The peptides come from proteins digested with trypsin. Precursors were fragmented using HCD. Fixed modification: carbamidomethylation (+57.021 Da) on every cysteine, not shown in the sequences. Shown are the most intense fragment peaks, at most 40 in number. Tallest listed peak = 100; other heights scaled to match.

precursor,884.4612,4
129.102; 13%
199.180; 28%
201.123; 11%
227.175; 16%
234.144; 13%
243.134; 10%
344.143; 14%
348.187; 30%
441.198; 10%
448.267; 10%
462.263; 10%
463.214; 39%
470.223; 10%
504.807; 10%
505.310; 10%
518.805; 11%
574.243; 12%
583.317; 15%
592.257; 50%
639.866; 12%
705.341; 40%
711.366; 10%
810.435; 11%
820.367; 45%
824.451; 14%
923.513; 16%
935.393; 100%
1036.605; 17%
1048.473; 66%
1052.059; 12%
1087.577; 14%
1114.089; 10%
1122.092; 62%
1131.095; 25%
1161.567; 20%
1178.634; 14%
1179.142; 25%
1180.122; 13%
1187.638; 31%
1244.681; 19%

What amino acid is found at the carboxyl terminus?
K, lysine.

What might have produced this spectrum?
VPEDKLQIIIEVTEMLHNASLLIDDIEDNSK - 0.99

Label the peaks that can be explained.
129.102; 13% y(1)-H2O
199.180; 28% int. II-CO
201.123; 11% int. VT
227.175; 16% int. II
234.144; 13% y(2)
243.134; 10% int. IE
344.143; 14% int. IDD
348.187; 30% y(3)
441.198; 10% b(4)
448.267; 10% n/a
462.263; 10% b(8)++
463.214; 39% y(4)
470.223; 10% int. PEDK
504.807; 10% n/a
505.310; 10% n/a
518.805; 11% b(9)++
574.243; 12% y(5)-H2O
583.317; 15% n/a
592.257; 50% y(5)
639.866; 12% b(11)++
705.341; 40% y(6)
711.366; 10% int. PEDKLQ
810.435; 11% b(7)
820.367; 45% y(7)
824.451; 14% n/a
923.513; 16% b(8)
935.393; 100% y(8)
1036.605; 17% b(9)
1048.473; 66% y(9)
1052.059; 12% b(18)++
1087.577; 14% b(19)++
1114.089; 10% n/a
1122.092; 62% b(20)-H2O++
1131.095; 25% b(20)++
1161.567; 20% y(10)
1178.634; 14% b(21)-H2O++
1179.142; 25% b(21)-H2O++ 13C
1180.122; 13% n/a
1187.638; 31% b(21)++
1244.681; 19% n/a

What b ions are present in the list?
b4, b7, b8, b9, b11, b18, b19, b20 and b21.